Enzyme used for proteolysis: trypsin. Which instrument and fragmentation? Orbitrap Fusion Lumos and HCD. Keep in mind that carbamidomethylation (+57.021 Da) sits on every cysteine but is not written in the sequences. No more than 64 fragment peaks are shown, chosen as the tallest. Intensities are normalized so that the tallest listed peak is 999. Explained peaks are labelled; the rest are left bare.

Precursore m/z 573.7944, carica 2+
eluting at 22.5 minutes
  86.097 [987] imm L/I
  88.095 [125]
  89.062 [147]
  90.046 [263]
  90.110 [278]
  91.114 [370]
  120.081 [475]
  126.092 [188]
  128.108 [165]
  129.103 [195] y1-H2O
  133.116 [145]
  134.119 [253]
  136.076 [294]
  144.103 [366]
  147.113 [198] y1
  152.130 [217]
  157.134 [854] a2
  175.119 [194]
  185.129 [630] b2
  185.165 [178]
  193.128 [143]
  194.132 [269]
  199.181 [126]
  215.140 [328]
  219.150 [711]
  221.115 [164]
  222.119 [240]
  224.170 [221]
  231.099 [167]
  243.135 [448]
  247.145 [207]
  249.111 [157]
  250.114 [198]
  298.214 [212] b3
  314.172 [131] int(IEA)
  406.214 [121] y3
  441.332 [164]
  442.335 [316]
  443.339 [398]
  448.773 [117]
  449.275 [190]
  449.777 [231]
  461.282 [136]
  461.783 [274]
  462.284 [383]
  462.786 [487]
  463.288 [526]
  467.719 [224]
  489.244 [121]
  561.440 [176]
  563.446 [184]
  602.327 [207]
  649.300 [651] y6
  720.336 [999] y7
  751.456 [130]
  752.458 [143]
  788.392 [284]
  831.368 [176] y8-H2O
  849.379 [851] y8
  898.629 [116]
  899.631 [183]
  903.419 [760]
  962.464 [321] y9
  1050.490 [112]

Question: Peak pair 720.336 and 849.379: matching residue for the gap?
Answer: A residue mass of 129.043, that of glutamate (E), matches the observed gap of 129.043.

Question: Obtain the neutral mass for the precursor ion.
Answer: It comes to 1145.574 Da, via (m/z − 1.00728) × 2.

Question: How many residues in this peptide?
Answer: It contains 11 residues.

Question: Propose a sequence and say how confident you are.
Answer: ALIEAGADCVK (almost certain, 99%)

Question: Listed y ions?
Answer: y1, y3, y6, y7, y8 and y9.

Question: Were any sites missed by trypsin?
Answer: Missed sites: 0.